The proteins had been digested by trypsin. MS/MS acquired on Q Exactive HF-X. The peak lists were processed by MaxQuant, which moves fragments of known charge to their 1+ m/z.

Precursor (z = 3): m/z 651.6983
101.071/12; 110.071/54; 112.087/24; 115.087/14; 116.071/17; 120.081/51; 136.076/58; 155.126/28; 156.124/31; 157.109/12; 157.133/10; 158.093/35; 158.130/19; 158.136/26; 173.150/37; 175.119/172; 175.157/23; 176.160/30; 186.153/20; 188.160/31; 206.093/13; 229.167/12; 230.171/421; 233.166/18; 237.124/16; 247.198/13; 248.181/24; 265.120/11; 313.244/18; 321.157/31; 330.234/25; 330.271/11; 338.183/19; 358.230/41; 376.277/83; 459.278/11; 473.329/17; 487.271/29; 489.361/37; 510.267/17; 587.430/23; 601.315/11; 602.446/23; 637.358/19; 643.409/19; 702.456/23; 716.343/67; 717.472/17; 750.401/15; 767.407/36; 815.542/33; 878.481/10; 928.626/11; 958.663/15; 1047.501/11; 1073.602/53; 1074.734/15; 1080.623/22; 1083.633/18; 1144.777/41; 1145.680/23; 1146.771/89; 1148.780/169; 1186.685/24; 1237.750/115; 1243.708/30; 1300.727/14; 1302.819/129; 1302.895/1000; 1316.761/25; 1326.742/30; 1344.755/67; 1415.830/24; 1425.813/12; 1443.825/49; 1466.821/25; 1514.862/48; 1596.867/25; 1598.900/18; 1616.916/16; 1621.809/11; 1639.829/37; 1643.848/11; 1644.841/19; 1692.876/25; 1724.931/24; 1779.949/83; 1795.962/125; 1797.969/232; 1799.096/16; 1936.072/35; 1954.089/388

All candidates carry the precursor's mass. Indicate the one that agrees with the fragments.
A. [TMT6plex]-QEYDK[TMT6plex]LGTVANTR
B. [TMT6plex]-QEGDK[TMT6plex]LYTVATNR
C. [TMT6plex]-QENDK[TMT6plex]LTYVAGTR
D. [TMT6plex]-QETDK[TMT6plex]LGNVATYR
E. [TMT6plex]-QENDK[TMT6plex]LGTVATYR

(E)
b and y ions with a match: 4 for A, 4 for B, 10 for C, 9 for D and 16 for E.

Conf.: 99%
Peak labels: tag ion (230.171); y1 (175.119); y9 (1237.750); b4 (716.343); b8 (1344.755); imm Y (136.076); b5 (1073.602); b9 (1443.825); b10 (1514.862); b1 (358.230); y7 (767.407); y1-NH3 (158.093); y2-NH3 (321.157); b7 (1243.708); b8-H2O (1326.742); b2 (487.271); a8 (1316.761); a1 (330.234); y11 (1466.821); b6 (1186.685); a9 (1415.830); imm R-NH3 (112.087); y2 (338.183); y4 (510.267); b9-H2O (1425.813); imm Q (101.071); y1-H2O (157.109); b3 (601.315); a2 (459.278)